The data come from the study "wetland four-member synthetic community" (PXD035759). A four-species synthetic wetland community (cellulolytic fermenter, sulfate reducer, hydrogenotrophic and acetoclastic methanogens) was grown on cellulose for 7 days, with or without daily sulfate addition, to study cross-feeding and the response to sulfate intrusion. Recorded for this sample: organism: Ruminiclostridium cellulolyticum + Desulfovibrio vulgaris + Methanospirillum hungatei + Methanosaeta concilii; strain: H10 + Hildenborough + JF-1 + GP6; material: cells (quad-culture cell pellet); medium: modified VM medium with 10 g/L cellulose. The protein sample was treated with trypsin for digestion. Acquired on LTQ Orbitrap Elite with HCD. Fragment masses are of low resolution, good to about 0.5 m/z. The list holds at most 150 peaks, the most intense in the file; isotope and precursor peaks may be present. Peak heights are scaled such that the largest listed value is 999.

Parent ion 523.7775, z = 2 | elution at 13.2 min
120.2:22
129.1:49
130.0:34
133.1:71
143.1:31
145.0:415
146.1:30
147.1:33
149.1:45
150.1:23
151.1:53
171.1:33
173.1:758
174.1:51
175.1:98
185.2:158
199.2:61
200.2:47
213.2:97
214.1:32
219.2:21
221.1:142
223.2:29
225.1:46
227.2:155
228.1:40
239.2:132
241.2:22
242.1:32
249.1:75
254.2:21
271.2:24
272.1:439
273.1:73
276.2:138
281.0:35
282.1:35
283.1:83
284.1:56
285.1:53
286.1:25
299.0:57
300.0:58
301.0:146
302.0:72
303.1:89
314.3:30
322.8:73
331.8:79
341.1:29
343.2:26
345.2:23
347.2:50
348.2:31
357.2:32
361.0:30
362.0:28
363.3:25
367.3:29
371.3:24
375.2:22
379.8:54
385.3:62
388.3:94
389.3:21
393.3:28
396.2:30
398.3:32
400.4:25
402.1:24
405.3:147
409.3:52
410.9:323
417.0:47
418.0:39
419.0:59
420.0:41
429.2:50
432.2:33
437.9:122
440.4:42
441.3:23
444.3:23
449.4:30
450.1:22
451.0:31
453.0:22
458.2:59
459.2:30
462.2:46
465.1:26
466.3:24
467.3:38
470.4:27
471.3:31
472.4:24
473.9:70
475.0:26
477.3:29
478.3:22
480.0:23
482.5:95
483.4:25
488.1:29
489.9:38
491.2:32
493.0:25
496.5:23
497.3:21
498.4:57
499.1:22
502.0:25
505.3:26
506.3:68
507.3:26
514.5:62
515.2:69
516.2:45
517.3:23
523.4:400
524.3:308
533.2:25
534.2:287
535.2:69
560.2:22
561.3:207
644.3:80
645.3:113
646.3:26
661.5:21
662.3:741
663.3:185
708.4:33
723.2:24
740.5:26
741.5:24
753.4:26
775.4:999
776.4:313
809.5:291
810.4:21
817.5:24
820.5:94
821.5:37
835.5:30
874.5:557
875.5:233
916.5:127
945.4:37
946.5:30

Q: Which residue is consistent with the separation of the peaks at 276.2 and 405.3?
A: The two peaks differ by 129.1; this matches glutamate (E), residue mass 129.0.

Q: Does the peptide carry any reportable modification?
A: The answer is no.

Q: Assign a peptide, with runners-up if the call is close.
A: TAVLQEETR 0.99

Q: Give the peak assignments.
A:
| m/z | ion |
|---|---|
| 175.1 | y(1) +R |
| 276.2 | y(2) +T |
| 405.3 | y(3) +E |
| 534.2 | y(4) +E |
| 662.3 | y(5) +Q |
| 775.4 | y(6) +L |
| 388.3 | y(6)^2+ |
| 874.5 | y(7) +V |
| 437.9 | y(7)^2+ |
| 173.1 | b(2) +TA |
| 272.1 | b(3) +V |
| 385.3 | b(4) +L |
| 644.3 | y(5)-18 |
| 645.3 | y(5)-17 |
| 254.2 | b(3)-18 |
| 753.4 | b(7)-18 |
| 145.0 | a(2) |
| 535.2 | y(4) isotope |
| 646.3 | y(5)-17 isotope |
| 663.3 | y(5) isotope |
| 776.4 | y(6) isotope |
| 875.5 | y(7) isotope |

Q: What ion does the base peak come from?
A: mz=775.4; ion=y(6); description=the last 6 residues (LQEETR), charge 1+

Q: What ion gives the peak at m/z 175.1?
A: The peak at m/z 175.1 is y(1): the last residue (R), charge 1+.

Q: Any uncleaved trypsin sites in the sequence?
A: Zero missed sites.

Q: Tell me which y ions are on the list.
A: y1, y2, y3, y4, y5, y6 and y7.